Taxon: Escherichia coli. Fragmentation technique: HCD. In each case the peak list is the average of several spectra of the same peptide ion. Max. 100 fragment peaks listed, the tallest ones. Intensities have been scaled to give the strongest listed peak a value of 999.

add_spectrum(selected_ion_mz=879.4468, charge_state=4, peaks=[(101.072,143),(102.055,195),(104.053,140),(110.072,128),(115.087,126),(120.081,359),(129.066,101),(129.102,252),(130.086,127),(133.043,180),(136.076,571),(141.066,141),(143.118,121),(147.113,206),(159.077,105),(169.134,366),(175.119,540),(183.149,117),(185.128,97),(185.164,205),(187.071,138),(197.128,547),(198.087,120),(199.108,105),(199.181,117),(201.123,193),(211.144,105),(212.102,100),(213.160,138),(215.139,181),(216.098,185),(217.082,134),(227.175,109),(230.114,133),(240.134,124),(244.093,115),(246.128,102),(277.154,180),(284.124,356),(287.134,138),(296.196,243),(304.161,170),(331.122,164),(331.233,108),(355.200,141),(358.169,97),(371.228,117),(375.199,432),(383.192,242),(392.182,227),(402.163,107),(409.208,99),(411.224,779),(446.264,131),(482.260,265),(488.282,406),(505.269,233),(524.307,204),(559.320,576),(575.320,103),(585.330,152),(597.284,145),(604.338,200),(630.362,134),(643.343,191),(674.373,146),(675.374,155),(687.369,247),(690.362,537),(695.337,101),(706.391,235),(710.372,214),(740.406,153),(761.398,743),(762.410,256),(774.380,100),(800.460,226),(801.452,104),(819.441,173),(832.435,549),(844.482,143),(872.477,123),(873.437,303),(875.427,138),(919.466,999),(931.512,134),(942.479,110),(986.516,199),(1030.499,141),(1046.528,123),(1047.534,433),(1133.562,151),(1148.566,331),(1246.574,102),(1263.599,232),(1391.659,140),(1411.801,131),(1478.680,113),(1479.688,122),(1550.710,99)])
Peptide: KRN[+0.9840]DILQMAVLEPELC[+57.0215]ILDESDSGLDIDALK, probability 90%
Formula: C150H252N38O54S2
Matched intensity: 14%
Cleavages seen: 10 of 30
Organism: Escherichia coli
Residues whose order the peaks leave open: K1-L6, Q7-E20, G24-L25, A29-L30
Assigned peaks:
873.44  y(16)-H2O(2+)
129.10  y(1)-H2O
383.19  b(3)-NH3
147.11  y(1)
102.06  immonium E
133.04  immonium C(cam)
1133.56  y(11)
674.37  y(6)
844.48  y(8)
101.07  immonium Q
104.05  immonium M
931.51  y(9)
446.26  y(4)
130.09  y(1)-NH3
1046.53  y(10)
371.23  b(6)(2+)
1478.68  b(26)(2+)
331.23  y(3)